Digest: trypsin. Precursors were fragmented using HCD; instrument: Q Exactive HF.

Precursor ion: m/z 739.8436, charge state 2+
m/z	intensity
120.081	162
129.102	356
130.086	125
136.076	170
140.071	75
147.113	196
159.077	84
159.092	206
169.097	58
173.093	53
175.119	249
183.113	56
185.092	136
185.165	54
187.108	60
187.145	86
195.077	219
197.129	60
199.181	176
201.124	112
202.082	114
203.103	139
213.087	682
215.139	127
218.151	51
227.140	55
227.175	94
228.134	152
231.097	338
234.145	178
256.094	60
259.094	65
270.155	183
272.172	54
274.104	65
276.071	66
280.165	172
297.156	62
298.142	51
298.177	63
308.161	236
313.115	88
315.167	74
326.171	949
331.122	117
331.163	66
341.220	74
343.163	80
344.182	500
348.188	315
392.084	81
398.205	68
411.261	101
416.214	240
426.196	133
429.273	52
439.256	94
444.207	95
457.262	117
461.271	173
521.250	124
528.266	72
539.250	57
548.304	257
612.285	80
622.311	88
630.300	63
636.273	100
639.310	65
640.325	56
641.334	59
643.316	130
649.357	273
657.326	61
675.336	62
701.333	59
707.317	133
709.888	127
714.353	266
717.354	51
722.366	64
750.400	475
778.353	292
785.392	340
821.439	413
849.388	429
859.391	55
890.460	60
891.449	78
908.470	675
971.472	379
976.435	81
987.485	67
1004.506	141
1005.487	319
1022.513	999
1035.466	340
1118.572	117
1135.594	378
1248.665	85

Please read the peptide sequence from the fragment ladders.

The precursor, m/z 739.8436 with charge state 2+, has neutral mass 1477.673 Da.

y series, C-terminal residue first, counted from water plus a proton (19.018):
y1 175.119: +156.101 = R
y 521.250: +346.131 = a gap, left open
y 636.273: +115.023 = D
y 707.317: +71.044 = A
y 778.353: +71.036 = A
y 849.388: +71.035 = A
y 1035.466: +186.078 = W
The last y ion falls 443.21 short of MH+, which corresponds to a gap, left open

The b ions, taken from the N-terminus, build up from a proton (1.007):
b2 159.077: +158.070 = a gap that may be A + S, or G + T (this step gives no order)
b3 274.104: +115.027 = D
b4 331.122: +57.018 = G
b5 444.207: +113.085 = L/I
b6 630.300: +186.093 = W
b7 701.333: +71.033 = A

Result: (158.070 Da)DGLWAAAD(346.131 Da)R, incomplete where a mass is shown. Each L may be isoleucine.

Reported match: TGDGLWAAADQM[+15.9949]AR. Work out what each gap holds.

158.070 = TG (calculated 158.069)
346.131 = QM[+15.9949]A (calculated 346.131)
Total: 1477.662 Da calculated, 1477.673 Da from the precursor.

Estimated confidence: 0.90
Annotated peaks: b2 (159.077); immonium W (159.092); y1 (175.119); b3-H2O (256.094); b3 (274.104); b4-H2O (313.115); b4 (331.122); a5 (416.214); b5-H2O (426.196); b5 (444.207); y4 (521.250); b6-H2O (612.285); b6 (630.300); y5 (636.273); y6-CH4SO (643.316); b7 (701.333); y6 (707.317); y7-CH4SO (714.353); y7 (778.353); y8-CH4SO (785.392); y8 (849.388); y9-CH4SO (971.472); y9 (1035.466)